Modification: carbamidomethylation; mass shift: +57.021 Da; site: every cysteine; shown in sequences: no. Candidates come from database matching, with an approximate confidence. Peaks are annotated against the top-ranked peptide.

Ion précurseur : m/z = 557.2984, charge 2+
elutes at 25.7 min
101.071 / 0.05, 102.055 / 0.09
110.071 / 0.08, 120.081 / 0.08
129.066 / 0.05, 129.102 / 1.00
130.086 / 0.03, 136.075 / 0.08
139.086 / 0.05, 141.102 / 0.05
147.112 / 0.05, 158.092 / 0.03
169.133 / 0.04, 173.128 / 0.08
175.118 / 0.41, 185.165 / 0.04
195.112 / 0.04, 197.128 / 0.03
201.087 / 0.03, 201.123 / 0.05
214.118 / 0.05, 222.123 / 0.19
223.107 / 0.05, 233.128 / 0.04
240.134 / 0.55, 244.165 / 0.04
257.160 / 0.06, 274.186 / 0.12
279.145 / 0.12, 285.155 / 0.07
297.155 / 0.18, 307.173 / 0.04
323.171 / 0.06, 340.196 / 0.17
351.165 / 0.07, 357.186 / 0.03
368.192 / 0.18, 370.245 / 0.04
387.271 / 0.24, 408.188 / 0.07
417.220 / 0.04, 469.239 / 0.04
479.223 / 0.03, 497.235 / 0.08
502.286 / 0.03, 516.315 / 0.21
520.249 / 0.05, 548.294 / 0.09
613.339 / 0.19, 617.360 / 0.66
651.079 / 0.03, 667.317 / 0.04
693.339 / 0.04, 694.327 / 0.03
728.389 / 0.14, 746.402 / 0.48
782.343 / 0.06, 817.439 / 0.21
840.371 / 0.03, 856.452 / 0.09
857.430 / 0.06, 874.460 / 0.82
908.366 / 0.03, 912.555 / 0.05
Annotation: 175.118 is y1 +R, 274.186 is y2 +V, 387.271 is y3 +L, 516.315 is y4 +E, 617.360 is y5 +T, 746.402 is y6 +E, 817.439 is y7 +A, 874.460 is y8 +G, 240.134 is b2 +(-17.03)-QK, 297.155 is b3 +G, 368.192 is b4 +A, 497.235 is b5 +E, 158.092 is y1-NH3, 257.160 is y2-NH3, 370.245 is y3-NH3, 728.389 is y6-H2O, 856.452 is y8-H2O, 857.430 is y8-NH3, 222.123 is b2-H2O, 223.107 is b2-NH3, 279.145 is b3-H2O, 351.165 is b4-NH3, 479.223 is b5-H2O, 340.196 is a4, 469.239 is a5, 548.294 is precursor-H2O²⁺, 129.066 is int. GA, 201.087 is int. AE, 101.071 is Q immonium, 102.055 is E immonium
Putative peptide: (-17.03)-QKGAETELVR, probability 99%
Monoisotopic mass: 1112.5826 Da | Precursor error: -0.3 ppm | Bonds covered: 8 of 9 | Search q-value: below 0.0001 | Protein match: 28S rRNA (cytosine(4447)-C(5))-methyltransferase (NOP2, P46087) | Residues: 21-30 | Measured neutral mass: 1112.582 Da | Order not shown by the fragments: Q1-K2

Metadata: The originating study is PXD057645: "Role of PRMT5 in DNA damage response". The sample was obtained from Homo sapiens. Experimental condition: treatment: untreated. Digestion was done with trypsin. The measurements used Orbitrap Exploris 240 as the mass spectrometer and HCD for fragmentation.